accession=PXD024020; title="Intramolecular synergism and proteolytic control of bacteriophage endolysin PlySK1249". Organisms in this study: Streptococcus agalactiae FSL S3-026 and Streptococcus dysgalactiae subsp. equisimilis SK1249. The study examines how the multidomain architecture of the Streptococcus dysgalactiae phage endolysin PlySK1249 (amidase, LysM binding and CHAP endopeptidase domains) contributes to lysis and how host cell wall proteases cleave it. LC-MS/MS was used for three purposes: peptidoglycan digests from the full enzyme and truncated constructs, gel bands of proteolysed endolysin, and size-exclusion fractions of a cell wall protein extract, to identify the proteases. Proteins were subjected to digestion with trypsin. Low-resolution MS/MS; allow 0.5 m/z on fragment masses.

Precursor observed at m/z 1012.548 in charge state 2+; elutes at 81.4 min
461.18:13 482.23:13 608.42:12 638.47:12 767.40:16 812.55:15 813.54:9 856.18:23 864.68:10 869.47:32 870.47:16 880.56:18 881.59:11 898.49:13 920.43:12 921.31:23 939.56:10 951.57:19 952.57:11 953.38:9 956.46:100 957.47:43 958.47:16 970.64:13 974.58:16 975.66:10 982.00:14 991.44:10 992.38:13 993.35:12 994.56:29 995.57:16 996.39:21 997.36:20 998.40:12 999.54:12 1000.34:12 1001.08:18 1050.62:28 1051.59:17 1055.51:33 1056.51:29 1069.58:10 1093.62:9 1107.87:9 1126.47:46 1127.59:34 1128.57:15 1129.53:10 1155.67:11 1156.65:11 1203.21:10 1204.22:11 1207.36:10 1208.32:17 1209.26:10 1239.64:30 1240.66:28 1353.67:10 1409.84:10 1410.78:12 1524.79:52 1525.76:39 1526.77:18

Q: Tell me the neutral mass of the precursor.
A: That works out to 2023.081 Da: (m/z − 1.00728) × 2.

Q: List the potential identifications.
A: ALESVDGLLAVSGGFFSNLK
Assignment confidence: 0.90

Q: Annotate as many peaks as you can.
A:
- 461.18: y4
- 482.23: b5-H2O
- 608.42: y5
- 767.40: b8-H2O
- 812.55: y16++ or y7
- 856.18: y17++
- 869.47: y8
- 898.49: b9
- 920.43: y18++
- 951.57: b10-H2O
- 952.57: b10-H2O isotope
- 956.46: y9
- 957.47: y9 isotope
- 1050.62: b11-H2O
- 1051.59: b11-H2O isotope
- 1055.51: y10
- 1126.47: y11
- 1127.59: y11 isotope
- 1155.67: b12
- 1239.64: y12
- 1240.66: y12 isotope
- 1409.84: y14
- 1524.79: y15
- 1525.76: y15 isotope

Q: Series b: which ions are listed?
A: b9 and b12.

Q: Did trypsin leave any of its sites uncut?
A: None present.